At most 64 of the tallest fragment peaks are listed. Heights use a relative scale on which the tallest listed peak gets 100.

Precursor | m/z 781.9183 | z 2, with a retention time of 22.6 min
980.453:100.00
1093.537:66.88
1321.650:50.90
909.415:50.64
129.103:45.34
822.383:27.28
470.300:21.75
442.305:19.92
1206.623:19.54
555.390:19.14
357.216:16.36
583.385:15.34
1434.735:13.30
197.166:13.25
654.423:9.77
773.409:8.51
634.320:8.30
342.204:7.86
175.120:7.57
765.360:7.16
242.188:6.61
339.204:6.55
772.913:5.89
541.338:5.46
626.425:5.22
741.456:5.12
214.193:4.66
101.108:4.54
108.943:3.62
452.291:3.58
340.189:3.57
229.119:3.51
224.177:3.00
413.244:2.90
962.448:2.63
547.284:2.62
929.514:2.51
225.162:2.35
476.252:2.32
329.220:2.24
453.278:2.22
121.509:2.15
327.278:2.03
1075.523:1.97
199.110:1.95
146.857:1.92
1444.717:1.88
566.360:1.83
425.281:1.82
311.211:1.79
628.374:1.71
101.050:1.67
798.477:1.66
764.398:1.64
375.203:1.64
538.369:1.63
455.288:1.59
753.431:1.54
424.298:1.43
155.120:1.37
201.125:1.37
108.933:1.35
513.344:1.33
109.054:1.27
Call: KIDIIASGMSATAER
How sure: near certain, 99%
Theoretical neutral mass: 1561.8134 Da
Precursor error: +5.5 ppm
Intensity explained: 85%
Neutral mass: 1561.822 Da
Residues the ladder does not order: A13-E14
Ions assigned: y10+ at 980.45, y11+ at 1093.54, y13+ at 1321.65, y9+ at 909.42, y8+ at 822.38, b4+ at 470.30, a4+ at 442.31, y12+ at 1206.62, a5+ at 555.39, b3+ at 357.22, b5+ at 583.39, y14+ at 1434.74, b6+ at 654.42, parent-NH3++ at 773.41, y6+ at 634.32, IDI internal at 342.20, y1+ at 175.12, y7+ at 765.36, b2+ at 242.19, b3-H2O+ at 339.20, parent-H2O++ at 772.91, a6+ at 626.43, b7+ at 741.46, a2+ at 214.19, a1+ at 101.11, b4-H2O+ at 452.29, b3-NH3+ at 340.19, ID internal at 229.12, b2-H2O+ at 224.18, DIIA internal at 413.24, y10-H2O+ at 962.45, y5+ at 547.28, b9+ at 929.51, b2-NH3+ at 225.16, y4+ at 476.25, a3+ at 329.22, b4-NH3+ at 453.28, y11-H2O+ at 1075.52, b5-NH3+ at 566.36, b8+ at 798.48, y3+ at 375.20, IDII internal at 455.29, ID-CO internal at 201.13

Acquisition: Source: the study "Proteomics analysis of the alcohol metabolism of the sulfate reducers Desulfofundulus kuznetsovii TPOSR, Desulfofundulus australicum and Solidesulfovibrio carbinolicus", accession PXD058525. enzyme=trypsin. Precursors were fragmented using HCD; instrument: Orbitrap Exploris 480.